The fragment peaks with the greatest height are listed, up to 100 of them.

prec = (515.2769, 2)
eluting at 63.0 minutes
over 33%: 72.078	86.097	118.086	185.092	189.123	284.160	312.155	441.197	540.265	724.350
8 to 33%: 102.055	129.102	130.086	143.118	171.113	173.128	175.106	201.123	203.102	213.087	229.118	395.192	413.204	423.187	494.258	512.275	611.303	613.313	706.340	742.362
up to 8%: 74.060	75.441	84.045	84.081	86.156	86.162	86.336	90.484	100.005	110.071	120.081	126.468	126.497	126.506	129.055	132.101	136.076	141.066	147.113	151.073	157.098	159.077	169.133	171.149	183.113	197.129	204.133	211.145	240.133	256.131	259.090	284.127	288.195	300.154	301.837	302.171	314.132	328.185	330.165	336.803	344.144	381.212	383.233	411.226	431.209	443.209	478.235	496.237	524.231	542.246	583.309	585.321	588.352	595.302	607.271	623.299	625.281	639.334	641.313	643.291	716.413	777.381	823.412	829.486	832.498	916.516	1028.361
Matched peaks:
118.086	y1
189.123	y2
288.195	y3
203.102	b2
302.171	b3
613.313	b6
742.362	b7
171.113	y2-H2O
185.092	b2-H2O
284.160	b3-H2O
381.212	b4-H2O
496.237	b5-H2O
595.302	b6-H2O
724.350	b7-H2O
823.412	b8-H2O
74.060	a1
175.106	a2
585.321	a6
300.154	int(EVA)
312.155	int(VPD)
328.185	int(VEV)
344.144	int(DVE)
411.226	int(VPDV)
413.204	int(TVPD)
441.197	int(PDVE)
540.265	int(PDVEV)
611.303	int(PDVEVA)
84.045	E-H2O immonium
102.055	E immonium
Proposed peptides:
1. TTVPDVEVAV [0.99]
Modifications: none
Molecular formula: C45H76N10O17
Monoisotopic mass: 1028.5390 Da
Precursor mass error: +0.2 ppm
Explained intensity: 61%
Backbone bonds with an ion: 6 of 9
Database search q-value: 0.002
Precursor neutral mass: 1028.539 Da

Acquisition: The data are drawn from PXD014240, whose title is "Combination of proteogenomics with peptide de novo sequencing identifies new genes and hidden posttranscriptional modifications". The sample was obtained from Sordaria macrospora. The sample: strain: R19027 (wild type); genotype: wild type; genome: PRJNA391581; material: mycelium; time: 7 days; medium: BMM liquid medium; method: trypsin digestion, pH 8. The proteins underwent trypsin digestion.